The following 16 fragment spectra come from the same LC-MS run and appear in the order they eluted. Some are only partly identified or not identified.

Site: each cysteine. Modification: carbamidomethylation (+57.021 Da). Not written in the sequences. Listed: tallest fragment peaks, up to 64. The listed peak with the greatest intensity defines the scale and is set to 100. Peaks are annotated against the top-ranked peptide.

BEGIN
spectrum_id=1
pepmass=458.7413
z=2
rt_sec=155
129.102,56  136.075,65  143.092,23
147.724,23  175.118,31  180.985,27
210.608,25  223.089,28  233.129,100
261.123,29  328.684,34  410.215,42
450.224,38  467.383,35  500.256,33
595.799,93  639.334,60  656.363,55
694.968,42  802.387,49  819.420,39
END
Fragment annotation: no ion series assigned
Best match: unidentified
Observed mass: 915.468 Da

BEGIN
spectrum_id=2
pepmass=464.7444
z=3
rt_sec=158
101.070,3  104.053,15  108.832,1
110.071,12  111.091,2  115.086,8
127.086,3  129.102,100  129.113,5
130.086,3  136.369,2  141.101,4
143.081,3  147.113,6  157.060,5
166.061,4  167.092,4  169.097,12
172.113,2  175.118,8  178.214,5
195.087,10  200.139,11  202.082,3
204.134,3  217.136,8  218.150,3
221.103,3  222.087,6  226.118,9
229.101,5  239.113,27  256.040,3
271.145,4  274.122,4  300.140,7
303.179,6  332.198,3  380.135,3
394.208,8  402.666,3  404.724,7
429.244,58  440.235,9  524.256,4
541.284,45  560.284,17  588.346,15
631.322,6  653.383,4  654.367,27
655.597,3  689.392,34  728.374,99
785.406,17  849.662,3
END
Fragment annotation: no ion series assigned
Best match: no reliable match
Observed mass: 1391.211 Da

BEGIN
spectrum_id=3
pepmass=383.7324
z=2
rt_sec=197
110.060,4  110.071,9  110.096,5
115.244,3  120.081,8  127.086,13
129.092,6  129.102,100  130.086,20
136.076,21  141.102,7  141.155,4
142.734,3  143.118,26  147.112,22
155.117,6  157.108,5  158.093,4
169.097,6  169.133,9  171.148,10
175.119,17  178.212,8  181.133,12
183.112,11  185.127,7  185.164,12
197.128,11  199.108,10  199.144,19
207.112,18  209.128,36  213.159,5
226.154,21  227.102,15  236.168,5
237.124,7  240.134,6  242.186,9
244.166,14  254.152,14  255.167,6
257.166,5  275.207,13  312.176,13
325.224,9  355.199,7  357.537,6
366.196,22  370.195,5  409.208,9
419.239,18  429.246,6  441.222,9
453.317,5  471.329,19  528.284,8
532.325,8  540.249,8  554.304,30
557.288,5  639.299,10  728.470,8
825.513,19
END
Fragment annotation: no ion series assigned
Best match: no confident match
Observed mass: 765.450 Da

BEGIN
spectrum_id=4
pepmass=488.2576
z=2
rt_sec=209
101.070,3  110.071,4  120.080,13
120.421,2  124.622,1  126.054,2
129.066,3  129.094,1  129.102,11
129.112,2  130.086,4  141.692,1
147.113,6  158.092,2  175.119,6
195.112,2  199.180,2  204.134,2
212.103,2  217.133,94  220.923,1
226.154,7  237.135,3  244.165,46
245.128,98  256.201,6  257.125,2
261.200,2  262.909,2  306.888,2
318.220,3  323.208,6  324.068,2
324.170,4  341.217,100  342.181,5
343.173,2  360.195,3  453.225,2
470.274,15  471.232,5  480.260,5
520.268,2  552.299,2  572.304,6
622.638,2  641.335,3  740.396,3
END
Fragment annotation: no ion series assigned
Best match: unknown
Observed mass: 974.501 Da

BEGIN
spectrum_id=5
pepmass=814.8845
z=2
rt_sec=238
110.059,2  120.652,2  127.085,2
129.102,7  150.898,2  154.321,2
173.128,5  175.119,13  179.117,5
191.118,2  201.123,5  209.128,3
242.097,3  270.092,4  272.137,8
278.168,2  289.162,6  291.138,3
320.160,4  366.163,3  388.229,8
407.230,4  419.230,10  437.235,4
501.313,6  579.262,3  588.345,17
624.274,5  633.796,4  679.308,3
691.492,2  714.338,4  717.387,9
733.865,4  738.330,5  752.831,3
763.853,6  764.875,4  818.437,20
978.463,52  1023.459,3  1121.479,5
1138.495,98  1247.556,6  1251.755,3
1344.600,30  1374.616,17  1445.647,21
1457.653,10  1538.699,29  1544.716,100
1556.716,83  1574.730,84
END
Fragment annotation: no ion series assigned
Best match: no confident match
Observed mass: 1627.754 Da

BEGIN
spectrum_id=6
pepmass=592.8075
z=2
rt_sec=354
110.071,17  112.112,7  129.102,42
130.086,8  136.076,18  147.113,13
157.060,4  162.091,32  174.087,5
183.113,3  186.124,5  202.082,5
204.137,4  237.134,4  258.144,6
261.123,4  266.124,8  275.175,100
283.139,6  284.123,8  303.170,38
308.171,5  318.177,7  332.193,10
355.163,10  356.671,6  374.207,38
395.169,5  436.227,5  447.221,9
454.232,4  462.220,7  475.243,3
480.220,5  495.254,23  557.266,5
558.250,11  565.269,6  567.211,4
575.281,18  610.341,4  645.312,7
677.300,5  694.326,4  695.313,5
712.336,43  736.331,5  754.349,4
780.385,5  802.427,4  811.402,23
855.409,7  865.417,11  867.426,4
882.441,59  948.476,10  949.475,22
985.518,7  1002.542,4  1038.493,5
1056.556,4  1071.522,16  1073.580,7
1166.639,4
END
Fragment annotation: no ion series assigned
Best match: unassigned
Observed mass: 1183.600 Da

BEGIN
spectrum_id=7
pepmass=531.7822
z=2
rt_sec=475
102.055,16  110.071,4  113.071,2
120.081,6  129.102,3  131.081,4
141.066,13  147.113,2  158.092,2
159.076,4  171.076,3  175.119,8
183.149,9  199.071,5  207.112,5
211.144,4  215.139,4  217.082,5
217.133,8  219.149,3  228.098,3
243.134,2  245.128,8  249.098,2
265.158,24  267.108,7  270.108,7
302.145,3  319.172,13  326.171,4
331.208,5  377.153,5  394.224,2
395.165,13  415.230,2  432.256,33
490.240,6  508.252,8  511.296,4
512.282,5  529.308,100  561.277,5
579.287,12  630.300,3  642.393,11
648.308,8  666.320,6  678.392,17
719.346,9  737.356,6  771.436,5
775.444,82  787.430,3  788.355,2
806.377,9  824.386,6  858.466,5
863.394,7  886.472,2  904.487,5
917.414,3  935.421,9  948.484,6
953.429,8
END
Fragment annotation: 175.119 y1, 331.208 y3, 432.256 y4, 678.392 y6, 775.444 y7, 904.487 y8, 159.076 b2, 158.092 y1-NH3, 415.230 y4-NH3, 886.472 y8-H2O, 141.066 b2-H2O, 270.108 b3-H2O, 131.081 a2, 102.055 imm(E), 120.081 imm(F)
Best match: GTEPFVTGVR
How sure: fairly confident
Other contenders: none
Modified residues: none
Elemental formula: C47H75N13O15
Bonds covered: 6 of 9
Observed mass: 1061.550 Da

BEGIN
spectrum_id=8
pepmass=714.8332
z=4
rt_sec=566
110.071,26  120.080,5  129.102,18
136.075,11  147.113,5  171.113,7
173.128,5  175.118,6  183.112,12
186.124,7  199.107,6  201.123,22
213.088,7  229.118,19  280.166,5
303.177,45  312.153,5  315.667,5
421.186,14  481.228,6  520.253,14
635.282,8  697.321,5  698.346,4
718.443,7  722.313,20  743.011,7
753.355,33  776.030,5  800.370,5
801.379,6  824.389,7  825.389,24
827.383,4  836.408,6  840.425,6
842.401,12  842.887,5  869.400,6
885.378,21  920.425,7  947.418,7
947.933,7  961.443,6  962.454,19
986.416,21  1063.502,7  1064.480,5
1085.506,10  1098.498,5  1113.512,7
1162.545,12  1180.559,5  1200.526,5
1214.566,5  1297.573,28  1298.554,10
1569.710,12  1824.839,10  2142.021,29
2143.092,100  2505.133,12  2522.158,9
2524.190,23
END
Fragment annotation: no ion series assigned
Best match: unidentified
Observed mass: 2855.304 Da

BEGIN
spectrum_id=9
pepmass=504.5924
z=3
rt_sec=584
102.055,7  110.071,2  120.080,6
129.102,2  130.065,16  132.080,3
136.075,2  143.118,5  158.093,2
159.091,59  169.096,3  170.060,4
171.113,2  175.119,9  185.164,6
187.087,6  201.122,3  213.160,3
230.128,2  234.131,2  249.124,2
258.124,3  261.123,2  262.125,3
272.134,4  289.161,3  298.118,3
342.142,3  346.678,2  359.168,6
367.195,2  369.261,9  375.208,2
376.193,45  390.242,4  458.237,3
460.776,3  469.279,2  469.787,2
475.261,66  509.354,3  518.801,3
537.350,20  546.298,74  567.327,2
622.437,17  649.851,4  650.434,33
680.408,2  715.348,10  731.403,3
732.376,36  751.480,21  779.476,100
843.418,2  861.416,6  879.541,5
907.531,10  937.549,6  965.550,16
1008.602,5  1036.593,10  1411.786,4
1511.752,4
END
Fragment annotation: no ion series assigned
Best match: none found
Observed mass: 1510.755 Da

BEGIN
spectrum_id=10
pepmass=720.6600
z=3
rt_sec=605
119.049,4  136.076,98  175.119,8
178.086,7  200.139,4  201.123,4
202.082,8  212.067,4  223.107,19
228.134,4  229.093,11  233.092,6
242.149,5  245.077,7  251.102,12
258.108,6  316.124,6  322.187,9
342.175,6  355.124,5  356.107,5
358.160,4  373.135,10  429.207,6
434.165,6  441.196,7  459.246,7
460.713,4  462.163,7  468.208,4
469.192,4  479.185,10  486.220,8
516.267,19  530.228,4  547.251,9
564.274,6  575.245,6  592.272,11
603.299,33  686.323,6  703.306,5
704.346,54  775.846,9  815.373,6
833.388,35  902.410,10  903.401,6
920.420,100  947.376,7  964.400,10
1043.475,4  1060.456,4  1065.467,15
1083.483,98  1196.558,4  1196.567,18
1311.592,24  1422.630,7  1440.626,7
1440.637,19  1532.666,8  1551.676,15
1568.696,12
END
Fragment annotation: no ion series assigned
Best match: no peptide assigned
Observed mass: 2158.958 Da

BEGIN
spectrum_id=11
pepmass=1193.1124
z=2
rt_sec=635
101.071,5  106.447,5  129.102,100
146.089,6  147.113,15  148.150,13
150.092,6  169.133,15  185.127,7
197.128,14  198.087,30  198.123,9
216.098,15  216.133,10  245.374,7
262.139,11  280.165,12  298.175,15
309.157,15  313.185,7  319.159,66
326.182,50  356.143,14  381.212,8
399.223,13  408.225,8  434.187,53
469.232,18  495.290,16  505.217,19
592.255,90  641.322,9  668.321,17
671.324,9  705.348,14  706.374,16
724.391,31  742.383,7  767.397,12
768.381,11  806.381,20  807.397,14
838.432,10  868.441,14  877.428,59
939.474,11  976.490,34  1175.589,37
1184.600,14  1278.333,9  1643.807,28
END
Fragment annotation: no ion series assigned
Best match: no peptide assigned
Observed mass: 2384.210 Da

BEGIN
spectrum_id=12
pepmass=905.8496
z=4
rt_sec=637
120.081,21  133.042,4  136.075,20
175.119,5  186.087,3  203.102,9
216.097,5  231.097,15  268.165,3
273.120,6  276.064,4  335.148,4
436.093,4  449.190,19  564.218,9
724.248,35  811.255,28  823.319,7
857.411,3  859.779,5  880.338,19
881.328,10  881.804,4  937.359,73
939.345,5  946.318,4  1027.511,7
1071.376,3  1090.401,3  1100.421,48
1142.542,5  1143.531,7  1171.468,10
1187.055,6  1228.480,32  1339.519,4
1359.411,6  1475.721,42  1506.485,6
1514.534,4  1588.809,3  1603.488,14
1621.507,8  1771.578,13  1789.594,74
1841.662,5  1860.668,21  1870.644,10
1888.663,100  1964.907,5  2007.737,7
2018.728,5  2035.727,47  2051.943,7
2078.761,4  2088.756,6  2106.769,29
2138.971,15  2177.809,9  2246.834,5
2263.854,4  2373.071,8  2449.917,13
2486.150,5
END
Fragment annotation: no ion series assigned
Best match: no peptide assigned
Observed mass: 3619.369 Da

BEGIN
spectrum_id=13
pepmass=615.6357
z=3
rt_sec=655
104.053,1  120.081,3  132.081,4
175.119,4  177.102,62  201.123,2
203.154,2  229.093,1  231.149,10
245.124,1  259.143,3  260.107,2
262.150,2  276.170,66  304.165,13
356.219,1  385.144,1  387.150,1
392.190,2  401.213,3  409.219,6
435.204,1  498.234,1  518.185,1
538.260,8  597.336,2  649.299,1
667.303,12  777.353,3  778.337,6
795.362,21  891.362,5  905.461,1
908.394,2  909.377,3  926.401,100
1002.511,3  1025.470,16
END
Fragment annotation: no ion series assigned
Best match: unknown
Observed mass: 1843.885 Da

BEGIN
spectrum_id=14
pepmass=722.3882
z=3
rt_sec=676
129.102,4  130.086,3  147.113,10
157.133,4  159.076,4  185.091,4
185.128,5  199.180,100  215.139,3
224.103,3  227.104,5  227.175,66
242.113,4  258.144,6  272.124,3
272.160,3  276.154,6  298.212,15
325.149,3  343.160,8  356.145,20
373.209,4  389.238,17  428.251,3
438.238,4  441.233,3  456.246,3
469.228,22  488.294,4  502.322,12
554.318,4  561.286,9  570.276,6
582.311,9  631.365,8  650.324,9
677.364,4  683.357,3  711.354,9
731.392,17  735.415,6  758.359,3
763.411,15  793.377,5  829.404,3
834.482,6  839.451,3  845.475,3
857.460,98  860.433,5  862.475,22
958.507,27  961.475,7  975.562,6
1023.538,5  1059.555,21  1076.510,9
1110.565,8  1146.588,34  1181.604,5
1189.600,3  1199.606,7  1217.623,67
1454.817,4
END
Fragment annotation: no ion series assigned
Best match: unidentified
Observed mass: 2164.143 Da

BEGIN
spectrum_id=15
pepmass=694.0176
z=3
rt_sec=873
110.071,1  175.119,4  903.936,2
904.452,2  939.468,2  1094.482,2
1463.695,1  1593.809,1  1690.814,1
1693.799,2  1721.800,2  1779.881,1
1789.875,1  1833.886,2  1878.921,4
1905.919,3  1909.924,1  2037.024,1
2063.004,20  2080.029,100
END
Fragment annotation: no ion series assigned
Best match: unidentified
Observed mass: 2079.031 Da

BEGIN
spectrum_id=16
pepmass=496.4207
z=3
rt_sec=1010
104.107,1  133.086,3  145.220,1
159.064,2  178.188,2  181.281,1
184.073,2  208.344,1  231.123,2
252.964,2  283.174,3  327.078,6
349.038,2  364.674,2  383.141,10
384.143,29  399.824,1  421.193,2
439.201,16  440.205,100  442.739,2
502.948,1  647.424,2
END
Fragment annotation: no ion series assigned
Best match: not identified
Observed mass: 1486.240 Da

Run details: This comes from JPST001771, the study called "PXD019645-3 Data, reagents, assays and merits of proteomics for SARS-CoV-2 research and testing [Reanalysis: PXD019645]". The digestion used trypsin. Mass spectrometer used: Orbitrap Fusion Lumos.